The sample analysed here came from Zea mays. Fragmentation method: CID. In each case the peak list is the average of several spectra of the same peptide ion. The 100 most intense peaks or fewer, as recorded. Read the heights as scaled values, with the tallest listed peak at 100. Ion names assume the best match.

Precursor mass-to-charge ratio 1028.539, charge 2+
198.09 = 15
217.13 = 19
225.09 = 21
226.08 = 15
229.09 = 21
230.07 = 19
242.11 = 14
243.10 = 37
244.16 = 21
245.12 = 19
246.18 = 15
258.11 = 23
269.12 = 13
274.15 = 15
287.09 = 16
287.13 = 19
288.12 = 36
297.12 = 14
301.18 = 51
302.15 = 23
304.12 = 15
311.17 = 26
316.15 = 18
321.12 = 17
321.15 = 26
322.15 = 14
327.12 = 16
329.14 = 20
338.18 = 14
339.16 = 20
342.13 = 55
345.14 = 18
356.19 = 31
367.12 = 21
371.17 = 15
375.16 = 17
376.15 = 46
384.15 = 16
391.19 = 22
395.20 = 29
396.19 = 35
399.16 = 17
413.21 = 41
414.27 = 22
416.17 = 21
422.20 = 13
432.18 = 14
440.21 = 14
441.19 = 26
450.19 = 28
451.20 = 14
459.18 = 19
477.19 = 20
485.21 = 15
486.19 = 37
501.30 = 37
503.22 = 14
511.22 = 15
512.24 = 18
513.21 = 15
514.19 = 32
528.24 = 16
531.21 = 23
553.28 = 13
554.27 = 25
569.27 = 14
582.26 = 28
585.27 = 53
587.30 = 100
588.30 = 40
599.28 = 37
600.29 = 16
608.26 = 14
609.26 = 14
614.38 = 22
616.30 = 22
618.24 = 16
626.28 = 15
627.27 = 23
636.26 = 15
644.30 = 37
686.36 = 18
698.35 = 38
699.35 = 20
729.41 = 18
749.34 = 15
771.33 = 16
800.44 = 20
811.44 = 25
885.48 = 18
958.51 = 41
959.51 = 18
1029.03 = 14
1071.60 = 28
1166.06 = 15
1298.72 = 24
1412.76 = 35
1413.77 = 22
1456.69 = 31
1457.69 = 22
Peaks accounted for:
244.16	y2
301.18	y3
414.27	y4
501.30	y5
614.38	y6
729.41	y7
800.44	y8
958.51	y10
1071.60	y11
1298.72	y14
1412.76	y15
885.48	y18++
230.07	b2
287.09	b3
531.21	b5
644.30	b6
367.12	b4-NH3
513.21	b5-H2O
514.19	b5-NH3
626.28	b6-H2O
627.27	b6-NH3
503.22	a5
616.30	a6
229.09	internal NGG
258.11	internal AAD
269.12	internal NGP
302.15	internal GPF
316.15	internal DLS
345.14	internal SAAD
959.51	y10 isotope
1413.77	y15 isotope
Hits:
#1 DNGPFINGGIISAADLSLGPK: 99%
Mods: none; Elemental formula: C91H146N24O30; Calculated monoisotopic mass: 2055.0637 Da; Bond coverage: 14 of 20; Residues the ladder does not order: D1-N2, P4-F5, G8-I10, S12-A13, P20-K21